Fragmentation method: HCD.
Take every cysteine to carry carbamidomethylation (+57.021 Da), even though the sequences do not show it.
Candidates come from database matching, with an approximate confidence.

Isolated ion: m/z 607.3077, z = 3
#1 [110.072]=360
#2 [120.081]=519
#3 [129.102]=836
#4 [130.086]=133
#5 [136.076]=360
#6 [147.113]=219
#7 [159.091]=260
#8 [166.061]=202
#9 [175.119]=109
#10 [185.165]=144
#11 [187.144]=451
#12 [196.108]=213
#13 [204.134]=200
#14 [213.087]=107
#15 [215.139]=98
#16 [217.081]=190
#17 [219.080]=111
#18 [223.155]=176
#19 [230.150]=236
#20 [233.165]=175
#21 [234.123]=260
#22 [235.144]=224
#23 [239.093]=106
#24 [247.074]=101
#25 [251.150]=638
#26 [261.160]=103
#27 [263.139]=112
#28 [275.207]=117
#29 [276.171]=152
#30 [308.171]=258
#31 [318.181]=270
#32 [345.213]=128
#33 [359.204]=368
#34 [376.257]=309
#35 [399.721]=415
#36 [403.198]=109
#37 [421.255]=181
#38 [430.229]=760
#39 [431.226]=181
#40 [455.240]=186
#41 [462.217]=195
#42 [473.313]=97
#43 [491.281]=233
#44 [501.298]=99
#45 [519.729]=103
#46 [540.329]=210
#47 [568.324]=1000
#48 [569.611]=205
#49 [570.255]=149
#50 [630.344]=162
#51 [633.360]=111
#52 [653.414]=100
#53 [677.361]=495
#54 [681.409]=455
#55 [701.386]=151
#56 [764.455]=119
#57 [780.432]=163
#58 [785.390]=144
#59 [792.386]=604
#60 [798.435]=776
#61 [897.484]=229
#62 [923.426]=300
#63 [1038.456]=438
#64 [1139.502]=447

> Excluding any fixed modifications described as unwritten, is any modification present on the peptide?
No modification to report.

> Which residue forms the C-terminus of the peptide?
That is lysine (K).

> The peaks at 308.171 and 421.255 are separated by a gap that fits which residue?
The match is leucine or isoleucine (L/I): gap 113.084, residue mass 113.084.

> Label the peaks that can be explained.
immonium H = 110.072, immonium F = 120.081, y1-H2O = 129.102, y1-NH3 = 130.086, y1 = 147.113, immonium W = 159.091, internal IT-CO = 187.144, internal IT = 215.139, internal TD = 217.081, internal DM-CO = 219.080, a2 = 223.155, internal TK = 230.150, internal LF-CO = 233.165, internal DM = 247.074, b2 = 251.150, internal LF = 261.160, y2 = 275.207, b3 = 308.171, internal GLF = 318.181, y3 = 376.257, b4 = 421.255, internal HGLF = 455.240, y7^2+ = 462.217, y4 = 491.281, y8^2+ = 519.729, a5 = 540.329, b5 = 568.324, y14^3+ = 569.611, y9^2+ = 570.255, a6 = 653.414, y5 = 677.361, b6 = 681.409, y13^2+ = 785.390, y6 = 792.386, b8 = 897.484, y7 = 923.426, y8 = 1038.456, y9 = 1139.502

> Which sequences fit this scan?
LHGLFITDMDWDTKK
ID confidence: confident, 99%